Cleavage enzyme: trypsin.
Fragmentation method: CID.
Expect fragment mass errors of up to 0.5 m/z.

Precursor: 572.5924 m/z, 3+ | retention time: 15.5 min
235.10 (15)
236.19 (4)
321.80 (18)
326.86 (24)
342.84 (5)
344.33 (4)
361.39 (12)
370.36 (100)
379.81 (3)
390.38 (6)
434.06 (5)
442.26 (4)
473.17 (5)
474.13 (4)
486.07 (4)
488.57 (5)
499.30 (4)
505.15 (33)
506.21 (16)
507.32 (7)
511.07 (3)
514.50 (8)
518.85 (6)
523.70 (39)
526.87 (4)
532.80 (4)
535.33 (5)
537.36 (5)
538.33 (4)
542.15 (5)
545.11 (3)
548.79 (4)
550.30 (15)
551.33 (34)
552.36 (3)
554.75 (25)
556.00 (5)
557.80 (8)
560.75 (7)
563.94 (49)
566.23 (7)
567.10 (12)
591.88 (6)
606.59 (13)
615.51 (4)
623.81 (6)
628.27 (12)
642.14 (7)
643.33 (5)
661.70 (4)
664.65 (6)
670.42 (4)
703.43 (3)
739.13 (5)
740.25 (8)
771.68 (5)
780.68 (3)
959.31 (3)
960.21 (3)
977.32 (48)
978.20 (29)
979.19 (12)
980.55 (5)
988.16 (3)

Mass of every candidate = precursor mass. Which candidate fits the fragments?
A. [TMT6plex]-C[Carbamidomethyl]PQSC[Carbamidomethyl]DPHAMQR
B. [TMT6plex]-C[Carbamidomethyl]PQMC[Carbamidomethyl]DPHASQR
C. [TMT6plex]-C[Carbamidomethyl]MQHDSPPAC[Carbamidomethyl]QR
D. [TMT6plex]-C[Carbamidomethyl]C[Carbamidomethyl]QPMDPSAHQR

The answer is A, [TMT6plex]-C[Carbamidomethyl]PQSC[Carbamidomethyl]DPHAMQR. Ion types: b and y; matched: 13 for A, 6 for B, 4 for C and 4 for D.

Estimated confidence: 0.99
Assignments: 434.06 [y3] | 505.15 [y4] | 642.14 [y5] | 321.80 [y5²⁺] | 370.36 [y6²⁺] | 551.33 [y9²⁺] | 977.32 [b6] | 978.20 [b6+i]